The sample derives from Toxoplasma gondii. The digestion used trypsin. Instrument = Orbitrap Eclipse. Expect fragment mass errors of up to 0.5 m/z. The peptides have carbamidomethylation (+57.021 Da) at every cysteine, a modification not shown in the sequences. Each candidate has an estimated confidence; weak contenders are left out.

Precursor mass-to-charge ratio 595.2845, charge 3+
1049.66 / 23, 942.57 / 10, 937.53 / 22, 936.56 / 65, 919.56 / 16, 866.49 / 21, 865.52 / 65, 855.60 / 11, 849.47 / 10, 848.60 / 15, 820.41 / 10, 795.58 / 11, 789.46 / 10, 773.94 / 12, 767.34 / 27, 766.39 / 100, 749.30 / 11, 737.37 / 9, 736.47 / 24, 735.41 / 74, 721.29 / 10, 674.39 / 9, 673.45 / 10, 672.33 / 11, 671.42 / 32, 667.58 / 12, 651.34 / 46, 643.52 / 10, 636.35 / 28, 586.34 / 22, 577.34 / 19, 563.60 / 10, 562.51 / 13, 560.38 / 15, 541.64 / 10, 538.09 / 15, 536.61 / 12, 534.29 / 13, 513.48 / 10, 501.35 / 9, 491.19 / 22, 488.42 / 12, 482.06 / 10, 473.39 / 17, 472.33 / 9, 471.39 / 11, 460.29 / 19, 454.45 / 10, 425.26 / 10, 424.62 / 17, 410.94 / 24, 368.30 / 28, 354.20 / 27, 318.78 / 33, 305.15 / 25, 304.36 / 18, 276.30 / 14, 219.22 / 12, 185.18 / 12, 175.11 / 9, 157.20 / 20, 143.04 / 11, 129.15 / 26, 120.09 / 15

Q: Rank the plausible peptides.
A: {"M(+15.99)KGM(+15.99)VGVLAVDCGESAK": "99%"}

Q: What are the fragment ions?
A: 120.09 [a1], 129.15 [y1-H2O], 276.30 [b2], 305.15 [y3], 318.78 [b6 2+], 368.30 [b7 2+], 473.39 [y5-H2O], 491.19 [y5], 636.35 [b6], 651.34 [y6], 735.41 [b7], 736.47 [b7 isotope], 749.30 [y7-NH3], 766.39 [y7], 767.34 [y7 isotope], 848.60 [b8], 849.47 [b8 isotope], 865.52 [y8], 866.49 [y8 isotope], 919.56 [b9], 936.56 [y9], 937.53 [y9 isotope], 1049.66 [y10]

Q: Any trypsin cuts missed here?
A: n = 1; after K2.

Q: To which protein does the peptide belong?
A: Thioredoxin, putative (TGME49_209950, A0A125YN61), residues 83 to 99.